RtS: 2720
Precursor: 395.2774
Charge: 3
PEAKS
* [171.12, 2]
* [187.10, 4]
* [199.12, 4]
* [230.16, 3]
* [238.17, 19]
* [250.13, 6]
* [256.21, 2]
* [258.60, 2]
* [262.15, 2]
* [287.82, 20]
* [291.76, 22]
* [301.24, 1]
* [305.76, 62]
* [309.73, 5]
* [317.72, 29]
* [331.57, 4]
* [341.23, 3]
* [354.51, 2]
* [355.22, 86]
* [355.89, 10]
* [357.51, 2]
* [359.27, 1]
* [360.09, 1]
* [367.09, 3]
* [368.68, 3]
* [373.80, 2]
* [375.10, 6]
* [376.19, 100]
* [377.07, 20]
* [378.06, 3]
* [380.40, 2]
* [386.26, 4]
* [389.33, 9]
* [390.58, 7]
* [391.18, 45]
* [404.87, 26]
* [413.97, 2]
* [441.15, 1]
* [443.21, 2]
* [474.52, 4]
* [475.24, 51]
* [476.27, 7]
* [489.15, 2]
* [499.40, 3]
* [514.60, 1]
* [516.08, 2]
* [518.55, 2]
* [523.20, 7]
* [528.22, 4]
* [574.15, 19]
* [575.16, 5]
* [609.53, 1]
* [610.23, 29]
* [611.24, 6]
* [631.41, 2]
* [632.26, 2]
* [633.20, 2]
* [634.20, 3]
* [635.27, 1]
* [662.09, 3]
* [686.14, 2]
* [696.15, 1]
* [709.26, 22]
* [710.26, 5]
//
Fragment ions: 376.19 = y1; 475.24 = y2; 238.17 = y2^2+; 574.15 = y3; 287.82 = y3^2+; 610.23 = b4; 305.76 = b4^2+; 709.26 = b5; 355.22 = b5^2+; 404.87 = b6^2+; 389.33 = precursor-18^3+; 377.07 = y1 iso1; 476.27 = y2 iso1; 575.16 = y3 iso1; 611.24 = b4 iso1; 710.26 = b5 iso1
Shortlist:
* [TMT6plex]-VLPAVVK[TMT6plex], 0.75
Measured neutral mass: 1182.810 Da

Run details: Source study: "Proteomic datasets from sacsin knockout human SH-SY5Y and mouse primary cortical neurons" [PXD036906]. Sample source (organism): Mus musculus. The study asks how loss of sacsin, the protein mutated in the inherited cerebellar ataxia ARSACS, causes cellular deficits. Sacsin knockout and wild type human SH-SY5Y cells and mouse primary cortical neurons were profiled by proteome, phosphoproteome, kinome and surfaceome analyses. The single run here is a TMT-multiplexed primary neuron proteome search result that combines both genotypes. The digestion used trypsin. Fragmentation: CID. Fragment tolerance: 0.5 m/z.